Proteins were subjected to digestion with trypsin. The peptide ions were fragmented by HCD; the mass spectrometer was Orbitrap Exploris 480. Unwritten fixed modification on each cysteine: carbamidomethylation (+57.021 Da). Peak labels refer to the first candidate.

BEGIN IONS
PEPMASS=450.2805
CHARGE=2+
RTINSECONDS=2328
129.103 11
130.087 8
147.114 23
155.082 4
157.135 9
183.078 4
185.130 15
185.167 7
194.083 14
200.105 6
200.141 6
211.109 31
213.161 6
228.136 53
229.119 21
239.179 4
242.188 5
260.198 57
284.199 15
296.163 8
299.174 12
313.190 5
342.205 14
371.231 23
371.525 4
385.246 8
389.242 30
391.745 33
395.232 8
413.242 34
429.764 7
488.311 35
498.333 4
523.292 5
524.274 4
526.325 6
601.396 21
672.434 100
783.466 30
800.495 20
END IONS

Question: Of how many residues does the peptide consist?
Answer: The peptide has 8 residues.

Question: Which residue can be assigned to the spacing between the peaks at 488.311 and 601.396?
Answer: The spacing comes out at 113.085. That corresponds to leucine or isoleucine (L/I), residue mass 113.084.

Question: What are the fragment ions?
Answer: 147.114 y1, 260.198 y2, 389.242 y3, 488.311 y4, 601.396 y5, 672.434 y6, 800.495 y7, 228.136 b2, 299.174 b3, 129.103 y1-H2O, 130.087 y1-NH3, 242.188 y2-H2O, 371.231 y3-H2O, 783.466 y7-NH3, 391.745 y7-H2O^2, 211.109 b2-NH3, 395.232 b4-NH3, 200.141 a2, 157.135 internal AI-CO, 185.130 internal AI, 185.167 internal IV-CO, 200.105 internal QA, 213.161 internal IV, 229.119 internal VE, 284.199 internal AIV, 313.190 internal QAI, 342.205 internal IVE, 413.242 internal AIVE

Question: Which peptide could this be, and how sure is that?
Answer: VQAIVELK
Chance of being right: 99%

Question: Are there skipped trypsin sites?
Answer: It has none.